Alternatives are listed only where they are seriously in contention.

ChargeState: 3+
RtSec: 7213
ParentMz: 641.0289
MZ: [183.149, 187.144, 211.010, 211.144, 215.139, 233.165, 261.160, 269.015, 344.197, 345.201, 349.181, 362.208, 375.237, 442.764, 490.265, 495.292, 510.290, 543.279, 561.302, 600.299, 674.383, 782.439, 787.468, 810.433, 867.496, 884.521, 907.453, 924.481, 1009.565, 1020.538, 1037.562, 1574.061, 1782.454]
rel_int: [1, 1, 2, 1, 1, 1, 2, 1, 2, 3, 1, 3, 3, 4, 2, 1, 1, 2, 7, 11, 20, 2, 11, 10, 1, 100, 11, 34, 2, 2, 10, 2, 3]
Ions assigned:
* 183.15 = int(PL-CO)
* 211.14 = int(PL)
* 349.18 = b7++
* 375.24 = y3
* 442.76 = y8++
* 490.27 = y4
* 510.29 = int(PLLAD)
* 543.28 = b5
* 561.30 = y5
* 600.30 = b6
* 674.38 = y6
* 782.44 = a8
* 787.47 = y7
* 810.43 = b8
* 867.50 = y8-NH3
* 884.52 = y8
* 907.45 = b9-NH3
* 924.48 = b9
* 1009.57 = a10
* 1020.54 = b10-NH3
* 1037.56 = b10
Rank 1: K(cm)EGGLGPLNIPLLADVTR (70%) / something unlisted (30%)
Precursor neutral mass: 1920.065 Da

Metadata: Sampled organism(s): Homo sapiens. Proteolytic enzyme: trypsin. MS instrument: Q Exactive.